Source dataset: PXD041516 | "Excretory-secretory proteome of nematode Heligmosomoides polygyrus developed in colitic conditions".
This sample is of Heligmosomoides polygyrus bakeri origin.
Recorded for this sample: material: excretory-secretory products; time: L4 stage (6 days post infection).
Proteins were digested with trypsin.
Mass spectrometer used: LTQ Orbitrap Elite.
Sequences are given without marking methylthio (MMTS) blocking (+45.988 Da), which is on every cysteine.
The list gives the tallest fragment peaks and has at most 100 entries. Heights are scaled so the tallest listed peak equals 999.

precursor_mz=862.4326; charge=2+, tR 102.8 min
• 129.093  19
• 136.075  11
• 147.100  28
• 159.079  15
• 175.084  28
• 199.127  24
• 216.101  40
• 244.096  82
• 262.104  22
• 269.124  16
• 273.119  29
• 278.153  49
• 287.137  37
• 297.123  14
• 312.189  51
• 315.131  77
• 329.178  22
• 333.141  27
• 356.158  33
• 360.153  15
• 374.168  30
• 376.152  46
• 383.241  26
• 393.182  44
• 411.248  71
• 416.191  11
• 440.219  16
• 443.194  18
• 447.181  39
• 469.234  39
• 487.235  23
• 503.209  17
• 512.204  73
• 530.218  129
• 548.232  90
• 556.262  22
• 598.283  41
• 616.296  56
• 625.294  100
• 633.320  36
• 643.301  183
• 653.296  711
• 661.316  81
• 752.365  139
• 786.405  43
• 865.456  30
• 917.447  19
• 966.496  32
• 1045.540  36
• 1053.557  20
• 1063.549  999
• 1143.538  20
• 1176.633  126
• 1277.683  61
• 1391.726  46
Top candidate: SSSANTLPTIVPYDMK
ID confidence: almost certain, 99%
Other candidates: none
Elemental formula: C75H122N18O26S; Calculated monoisotopic mass: 1722.8498 Da; Protein match: Zinc metalloproteinase (HPBE_LOCUS23422, A0A183GL53); Position in protein: 252-267; Measured neutral mass: 1722.851 Da; Order taken from the database: P12-Y13, M15-K16
Peaks accounted for: immonium Y at 136.075; b3-H2O+ at 244.096; b3+ at 262.104; internal ANT-H2O at 269.124; internal SAN at 273.119; y2+ at 278.153; internal ANT at 287.137; internal TLP at 312.189; b4-H2O+ at 315.131; b4+ at 333.141; internal SSAN at 360.153; internal SANT at 374.168; y3-NH3+ at 376.152; y3+ at 393.182; b5+ at 447.181; b6-H2O+ at 530.218; b6+ at 548.232; a7+ at 633.320; b7-H2O+ at 643.301; y5+ at 653.296; b7+ at 661.316; y6+ at 752.365; y7+ at 865.456; y8+ at 966.496; y9-H2O+ at 1045.540; b11-H2O+ at 1053.557; y9+ at 1063.549; y10+ at 1176.633; y11+ at 1277.683; y12+ at 1391.726